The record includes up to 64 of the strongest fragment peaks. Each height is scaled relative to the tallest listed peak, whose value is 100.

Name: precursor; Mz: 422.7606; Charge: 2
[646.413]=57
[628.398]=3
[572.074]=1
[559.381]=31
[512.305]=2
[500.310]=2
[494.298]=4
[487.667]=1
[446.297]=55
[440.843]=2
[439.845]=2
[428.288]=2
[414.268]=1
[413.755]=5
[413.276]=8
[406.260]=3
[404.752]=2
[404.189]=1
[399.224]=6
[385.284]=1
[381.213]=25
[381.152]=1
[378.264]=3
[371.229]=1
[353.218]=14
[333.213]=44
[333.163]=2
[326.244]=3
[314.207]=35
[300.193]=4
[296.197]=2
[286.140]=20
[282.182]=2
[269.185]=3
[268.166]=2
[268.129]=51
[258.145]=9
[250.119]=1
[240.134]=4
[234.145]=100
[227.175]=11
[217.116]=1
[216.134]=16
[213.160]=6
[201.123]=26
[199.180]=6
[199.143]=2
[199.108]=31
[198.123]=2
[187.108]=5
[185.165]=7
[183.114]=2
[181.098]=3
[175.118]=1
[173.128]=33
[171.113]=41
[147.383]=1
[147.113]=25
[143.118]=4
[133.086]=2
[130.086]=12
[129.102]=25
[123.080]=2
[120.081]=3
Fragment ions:
147.113	y1
234.145	y2
333.213	y3
446.297	y4
559.381	y5
646.413	y6
199.108	b2
286.140	b3
399.224	b4
512.305	b5
129.102	y1-H2O
130.086	y1-NH3
216.134	y2-H2O
217.116	y2-NH3
428.288	y4-H2O
628.398	y6-H2O
181.098	b2-H2O
268.129	b3-H2O
381.213	b4-H2O
494.298	b5-H2O
171.113	a2
258.145	a3
371.229	a4
413.755	p-H2O 2+
173.128	int(LS-CO)
183.114	int(LS-H2O)
185.165	int(LV-CO)
187.108	int(VS)
199.180	int(LL-CO)
201.123	int(LS)
213.160	int(LV)
227.175	int(LL)
282.182	int(LVS-H2O)
296.197	int(LSL-H2O)
300.193	int(LVS)
314.207	int(LSL)
326.244	int(LLV)
413.276	int(SLLV)
Match: (+27.99)-GLSLLVSK (confidence 0.85)
Modifications: formylation on the N-terminus; Elemental formula: C38H69N9O12; Monoisotopic mass: 843.5066 Da; Precursor error: +0.1 ppm; Intensity explained: 92%; Bonds covered: 6 of 7; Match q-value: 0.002; Order taken from the database: G1-L2

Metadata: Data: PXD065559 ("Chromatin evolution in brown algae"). Experimental condition: organism: Undaria pinnatifida; medium: Provasoli enriched seawater; extract: acid-extracted histones, in-gel trypsin digest; method: Orbitrap Astral, data-dependent acquisition. The protease used was trypsin. The experiment used HCD for fragmentation.